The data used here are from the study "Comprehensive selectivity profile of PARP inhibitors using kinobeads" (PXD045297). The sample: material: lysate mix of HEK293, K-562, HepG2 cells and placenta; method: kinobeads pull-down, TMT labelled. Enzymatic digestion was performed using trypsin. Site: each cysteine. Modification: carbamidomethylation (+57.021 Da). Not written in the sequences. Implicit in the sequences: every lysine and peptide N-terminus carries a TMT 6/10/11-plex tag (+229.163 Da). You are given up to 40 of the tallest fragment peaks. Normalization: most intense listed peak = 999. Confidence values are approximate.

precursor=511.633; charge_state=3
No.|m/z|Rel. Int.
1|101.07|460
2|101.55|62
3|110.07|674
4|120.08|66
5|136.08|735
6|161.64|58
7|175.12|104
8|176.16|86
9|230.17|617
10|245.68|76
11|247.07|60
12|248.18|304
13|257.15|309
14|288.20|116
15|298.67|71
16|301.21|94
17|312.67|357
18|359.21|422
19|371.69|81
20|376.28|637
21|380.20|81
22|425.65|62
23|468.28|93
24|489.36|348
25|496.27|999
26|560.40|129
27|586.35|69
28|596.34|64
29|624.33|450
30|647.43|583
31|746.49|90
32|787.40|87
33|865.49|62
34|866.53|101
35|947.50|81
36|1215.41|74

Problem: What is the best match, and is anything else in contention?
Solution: EHQYVSAIK
Posterior probability: 99%

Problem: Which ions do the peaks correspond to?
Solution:
imm. Q	101.07
imm. H	110.07
imm. Y	136.08
tag ion	230.17
b3^2+	312.67
b1	359.21
y1	376.28
a2	468.28
y2	489.36
b2	496.27
y3	560.40
a3	596.34
b3	624.33
y4	647.43
y5	746.49
b4	787.40

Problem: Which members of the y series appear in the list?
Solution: y1, y2, y3, y4 and y5.

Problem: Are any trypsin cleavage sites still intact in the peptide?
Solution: Zero missed sites.

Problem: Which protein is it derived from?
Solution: Guanine nucleotide-binding protein subunit alpha-11 (GNA11, P29992), residues 125 to 133.